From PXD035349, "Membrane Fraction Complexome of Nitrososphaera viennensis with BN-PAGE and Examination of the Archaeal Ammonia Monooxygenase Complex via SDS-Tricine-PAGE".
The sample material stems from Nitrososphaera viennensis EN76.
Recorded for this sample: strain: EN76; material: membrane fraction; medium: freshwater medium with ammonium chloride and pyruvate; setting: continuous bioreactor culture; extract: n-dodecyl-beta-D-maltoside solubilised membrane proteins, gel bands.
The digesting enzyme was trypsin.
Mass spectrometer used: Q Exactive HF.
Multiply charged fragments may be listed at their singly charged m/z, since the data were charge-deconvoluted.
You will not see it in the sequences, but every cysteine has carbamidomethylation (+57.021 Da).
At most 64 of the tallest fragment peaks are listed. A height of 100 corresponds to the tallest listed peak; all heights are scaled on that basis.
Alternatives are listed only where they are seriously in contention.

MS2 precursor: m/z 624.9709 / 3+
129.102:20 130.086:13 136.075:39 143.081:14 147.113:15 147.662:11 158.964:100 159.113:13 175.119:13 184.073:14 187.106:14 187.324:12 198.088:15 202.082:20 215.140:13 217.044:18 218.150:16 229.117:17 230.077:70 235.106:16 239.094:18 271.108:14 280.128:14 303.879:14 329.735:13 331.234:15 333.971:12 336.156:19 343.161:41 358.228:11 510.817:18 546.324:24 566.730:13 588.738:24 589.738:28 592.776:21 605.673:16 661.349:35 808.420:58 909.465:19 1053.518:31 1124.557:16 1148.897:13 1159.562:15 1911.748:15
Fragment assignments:
  147.113 y1
  218.150 y2
  331.234 y3
  546.324 y5
  661.349 y6
  808.420 y7
  909.465 y8
  1053.518 y10
  1124.557 y11
  230.077 b2
  343.161 b3
  129.102 y1-H2O
  130.086 y1-NH3
  202.082 a2
  143.081 internal-AA
  229.117 internal-DL
  235.106 internal-YA
  336.156 internal-ATY
  136.075 imm Y
Putative peptide: NDLATYAAGSTFDQSLAK (0.99)
Modifications: none
Elemental formula: C81H125N21O30
Theoretical neutral mass: 1871.8901 Da
Precursor mass error: +0.4 ppm
Bond coverage: 11 of 17
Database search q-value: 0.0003
From protein: Argininosuccinate synthase (argG, A0A060HL48)
Location: 365-382
Species: Nitrososphaera viennensis